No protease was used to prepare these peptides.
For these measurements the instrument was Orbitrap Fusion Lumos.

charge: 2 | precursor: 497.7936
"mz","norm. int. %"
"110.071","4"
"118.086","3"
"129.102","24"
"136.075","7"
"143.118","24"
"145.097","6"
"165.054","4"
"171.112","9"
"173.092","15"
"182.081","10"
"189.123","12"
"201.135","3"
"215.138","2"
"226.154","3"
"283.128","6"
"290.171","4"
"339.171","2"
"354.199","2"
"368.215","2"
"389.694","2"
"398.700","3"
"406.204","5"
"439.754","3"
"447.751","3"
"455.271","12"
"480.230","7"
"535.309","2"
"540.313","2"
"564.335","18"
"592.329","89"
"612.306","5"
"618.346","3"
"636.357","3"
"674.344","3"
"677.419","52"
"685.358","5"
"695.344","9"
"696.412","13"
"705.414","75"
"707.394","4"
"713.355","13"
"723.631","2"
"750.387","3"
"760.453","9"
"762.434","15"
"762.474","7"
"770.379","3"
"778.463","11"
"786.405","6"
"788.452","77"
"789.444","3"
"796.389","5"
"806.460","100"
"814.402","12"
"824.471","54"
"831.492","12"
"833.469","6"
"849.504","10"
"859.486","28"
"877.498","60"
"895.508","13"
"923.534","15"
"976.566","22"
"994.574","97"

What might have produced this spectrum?
AVQRHLTAV (prob. 99%)

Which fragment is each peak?
immonium H: 110.071
y1: 118.086
a2: 143.118
internal TA-CO: 145.097
b2: 171.112
internal TA: 173.092
y2: 189.123
internal LT: 215.138
y3: 290.171
b4: 455.271
internal QRHL: 535.309
y5: 540.313
a5: 564.335
b5: 592.329
a6: 677.419
y6: 696.412
b6: 705.414
a7: 778.463
b7-H2O: 788.452
b7: 806.460
y7: 824.471
a8: 849.504
b8-H2O: 859.486
b8: 877.498
y8: 923.534
precursor: 994.574

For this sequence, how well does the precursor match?
Error in ppm: +0.7 (calculated m/z 497.7933).